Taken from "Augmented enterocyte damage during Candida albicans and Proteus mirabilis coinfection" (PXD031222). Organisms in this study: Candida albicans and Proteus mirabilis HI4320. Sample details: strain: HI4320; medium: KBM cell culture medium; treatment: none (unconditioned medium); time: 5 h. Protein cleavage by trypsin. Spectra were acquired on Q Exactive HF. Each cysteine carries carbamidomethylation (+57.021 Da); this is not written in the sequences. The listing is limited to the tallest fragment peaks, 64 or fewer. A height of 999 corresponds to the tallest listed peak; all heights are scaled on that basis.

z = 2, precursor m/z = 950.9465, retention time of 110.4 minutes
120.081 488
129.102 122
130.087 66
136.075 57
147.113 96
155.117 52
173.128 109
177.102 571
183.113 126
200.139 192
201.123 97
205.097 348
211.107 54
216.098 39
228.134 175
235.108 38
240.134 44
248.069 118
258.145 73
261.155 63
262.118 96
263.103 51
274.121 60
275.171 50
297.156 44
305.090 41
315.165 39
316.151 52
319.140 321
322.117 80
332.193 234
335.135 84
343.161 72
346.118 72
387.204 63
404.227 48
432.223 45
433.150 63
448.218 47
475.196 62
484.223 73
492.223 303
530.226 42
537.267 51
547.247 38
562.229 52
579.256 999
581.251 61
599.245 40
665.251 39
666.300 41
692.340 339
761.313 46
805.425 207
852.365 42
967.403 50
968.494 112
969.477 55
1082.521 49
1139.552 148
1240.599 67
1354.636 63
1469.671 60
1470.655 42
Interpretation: GFNLDNTGNYLISCGQK
Posterior probability: 99%
Modified residues: only the fixed ones; Elemental formula: C81H125N23O28S; Precursor error: -0.0 ppm; Intensity explained: 85%; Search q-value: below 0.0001; Organism: Proteus mirabilis; Neutral mass: 1899.878 Da; Stretches of unproven order: G1-F2
Peak identities:
y1 +K: 147.113
y2 +Q: 275.171
y3 +G: 332.193
y4 +C: 492.223
y5 +S: 579.256
y6 +I: 692.340
y7 +L: 805.425
y8 +Y: 968.494
y9 +N: 1082.521
y10 +G: 1139.552
y11 +T: 1240.599
y12 +N: 1354.636
y13 +D: 1469.671
b2 +GF: 205.097
b3 +N: 319.140
b4 +L: 432.223
b5 +D: 547.247
y1-H2O: 129.102
y1-NH3: 130.087
y2-NH3: 258.145
y3-NH3: 315.165
y4-NH3: 475.196
y5-NH3: 562.229
b5-NH3: 530.226
a2: 177.102
a4: 404.227
int(IS-CO): 173.128
int(IS-H2O): 183.113
int(NL-CO): 200.139
int(IS): 201.123
int(NT): 216.098
int(NL): 228.134
int(SC): 248.069
int(FN): 262.118
int(SCG): 305.090
int(GNY): 335.135
int(NLD): 343.161
int(CGQ): 346.118
int(SCGQ): 433.150
int(GNYL): 448.218
imm F: 120.081
imm Y: 136.075